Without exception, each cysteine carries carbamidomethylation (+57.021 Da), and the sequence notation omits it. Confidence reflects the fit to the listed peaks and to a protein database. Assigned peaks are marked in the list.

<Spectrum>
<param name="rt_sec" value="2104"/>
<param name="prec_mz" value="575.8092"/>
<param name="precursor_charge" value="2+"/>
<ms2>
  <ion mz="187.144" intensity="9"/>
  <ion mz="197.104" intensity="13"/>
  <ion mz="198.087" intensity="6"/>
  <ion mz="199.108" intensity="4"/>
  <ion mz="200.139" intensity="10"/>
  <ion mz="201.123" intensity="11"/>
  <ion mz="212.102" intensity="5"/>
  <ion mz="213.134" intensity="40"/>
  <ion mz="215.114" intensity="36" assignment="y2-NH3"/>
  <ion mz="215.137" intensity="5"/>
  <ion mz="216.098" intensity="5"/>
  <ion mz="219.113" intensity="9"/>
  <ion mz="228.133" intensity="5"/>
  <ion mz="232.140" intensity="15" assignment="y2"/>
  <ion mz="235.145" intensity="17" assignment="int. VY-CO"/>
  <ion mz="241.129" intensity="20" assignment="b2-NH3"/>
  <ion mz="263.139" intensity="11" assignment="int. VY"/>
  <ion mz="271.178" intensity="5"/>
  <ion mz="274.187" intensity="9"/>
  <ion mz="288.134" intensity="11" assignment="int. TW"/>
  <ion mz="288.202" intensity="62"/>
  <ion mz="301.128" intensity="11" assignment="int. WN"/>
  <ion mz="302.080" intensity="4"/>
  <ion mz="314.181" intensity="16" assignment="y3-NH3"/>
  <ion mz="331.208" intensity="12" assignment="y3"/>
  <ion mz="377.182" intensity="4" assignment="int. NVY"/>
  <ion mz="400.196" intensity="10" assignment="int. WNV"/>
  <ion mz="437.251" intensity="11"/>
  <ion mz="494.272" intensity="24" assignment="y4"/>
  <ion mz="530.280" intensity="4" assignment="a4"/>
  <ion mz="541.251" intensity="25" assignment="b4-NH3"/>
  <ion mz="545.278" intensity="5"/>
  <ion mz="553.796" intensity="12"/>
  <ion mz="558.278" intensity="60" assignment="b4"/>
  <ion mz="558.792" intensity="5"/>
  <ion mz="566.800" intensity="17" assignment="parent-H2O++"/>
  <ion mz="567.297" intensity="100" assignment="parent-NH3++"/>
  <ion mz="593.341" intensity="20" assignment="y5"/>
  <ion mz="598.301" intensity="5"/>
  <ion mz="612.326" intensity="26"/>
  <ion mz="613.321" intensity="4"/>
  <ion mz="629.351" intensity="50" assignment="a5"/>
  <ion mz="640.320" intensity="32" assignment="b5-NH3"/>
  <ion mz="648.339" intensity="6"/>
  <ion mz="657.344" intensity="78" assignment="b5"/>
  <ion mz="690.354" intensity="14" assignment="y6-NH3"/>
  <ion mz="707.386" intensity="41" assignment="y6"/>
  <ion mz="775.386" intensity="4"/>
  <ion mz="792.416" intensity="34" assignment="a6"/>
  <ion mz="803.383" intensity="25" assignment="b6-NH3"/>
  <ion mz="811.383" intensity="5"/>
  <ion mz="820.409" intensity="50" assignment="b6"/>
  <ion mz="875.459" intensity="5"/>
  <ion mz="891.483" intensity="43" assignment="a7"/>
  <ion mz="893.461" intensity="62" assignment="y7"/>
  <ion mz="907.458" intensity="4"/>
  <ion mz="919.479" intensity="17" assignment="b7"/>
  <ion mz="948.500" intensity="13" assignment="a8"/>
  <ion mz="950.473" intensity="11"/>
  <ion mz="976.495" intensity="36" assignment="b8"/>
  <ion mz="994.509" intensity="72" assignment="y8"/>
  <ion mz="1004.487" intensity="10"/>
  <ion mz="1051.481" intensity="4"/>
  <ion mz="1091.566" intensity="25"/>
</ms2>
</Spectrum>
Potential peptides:
- RTWNVYVGR (99%)
Chemical formula: C52H79N17O13 | Share of listed intensity explained: 74% | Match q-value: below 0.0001 | Observed mass: 1149.604 Da | Residues the ladder does not order: none

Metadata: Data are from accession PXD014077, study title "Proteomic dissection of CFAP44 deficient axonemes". Biological source: Leishmania mexicana MHOM/GT/2001/U1103. The sample: strain: MHOM/GT/2001/U1103 Cas9 T7; material: flagellar skeletons (axonemes) of promastigotes; genotype: parental (Cas9 T7); extract: detergent- and salt-insoluble flagellar skeleton fraction. Digestion of the proteins employed trypsin. Instrument: Q Exactive; fragmentation: HCD.